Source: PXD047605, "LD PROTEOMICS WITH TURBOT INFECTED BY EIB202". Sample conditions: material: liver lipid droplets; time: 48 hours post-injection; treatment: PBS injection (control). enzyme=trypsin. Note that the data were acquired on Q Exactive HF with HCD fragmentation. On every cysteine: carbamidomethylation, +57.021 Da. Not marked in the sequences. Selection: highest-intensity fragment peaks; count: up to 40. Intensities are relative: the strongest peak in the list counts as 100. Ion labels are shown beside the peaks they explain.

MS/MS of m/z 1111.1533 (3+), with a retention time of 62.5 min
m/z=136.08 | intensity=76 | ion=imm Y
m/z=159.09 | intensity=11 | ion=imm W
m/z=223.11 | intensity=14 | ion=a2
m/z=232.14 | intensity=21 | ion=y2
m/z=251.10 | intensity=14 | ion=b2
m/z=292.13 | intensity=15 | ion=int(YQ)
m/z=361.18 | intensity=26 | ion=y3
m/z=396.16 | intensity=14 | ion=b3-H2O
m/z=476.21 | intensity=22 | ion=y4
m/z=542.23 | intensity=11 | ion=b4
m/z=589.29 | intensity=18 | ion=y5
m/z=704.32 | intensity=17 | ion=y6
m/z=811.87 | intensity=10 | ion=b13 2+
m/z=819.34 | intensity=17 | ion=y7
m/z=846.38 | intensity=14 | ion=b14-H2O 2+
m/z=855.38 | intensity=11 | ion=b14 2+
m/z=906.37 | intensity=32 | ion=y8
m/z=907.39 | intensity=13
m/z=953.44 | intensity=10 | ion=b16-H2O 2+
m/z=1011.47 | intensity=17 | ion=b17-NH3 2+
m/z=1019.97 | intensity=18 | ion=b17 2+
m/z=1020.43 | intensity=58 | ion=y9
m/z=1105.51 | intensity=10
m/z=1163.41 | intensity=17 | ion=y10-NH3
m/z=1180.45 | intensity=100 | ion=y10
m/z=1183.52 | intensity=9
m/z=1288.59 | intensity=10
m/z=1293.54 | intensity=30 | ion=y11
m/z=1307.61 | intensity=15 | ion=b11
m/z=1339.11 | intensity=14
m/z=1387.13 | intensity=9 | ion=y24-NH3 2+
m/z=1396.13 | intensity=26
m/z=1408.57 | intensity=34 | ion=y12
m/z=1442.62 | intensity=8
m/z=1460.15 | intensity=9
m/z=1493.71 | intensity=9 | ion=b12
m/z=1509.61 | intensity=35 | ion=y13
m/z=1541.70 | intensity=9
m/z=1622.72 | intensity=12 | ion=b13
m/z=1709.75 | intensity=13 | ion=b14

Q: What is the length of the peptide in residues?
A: 28 amino acid residues.

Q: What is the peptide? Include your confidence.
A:
* YSYQNTVNSHLWESLTDICNSDDLDEGR, 0.99

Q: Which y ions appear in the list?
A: y2, y3, y4, y5, y6, y7, y8, y9, y10, y11, y12 and y13.

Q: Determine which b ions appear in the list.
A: b2, b4, b11, b12, b13, b14 and b17.

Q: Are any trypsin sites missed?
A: Count: 0.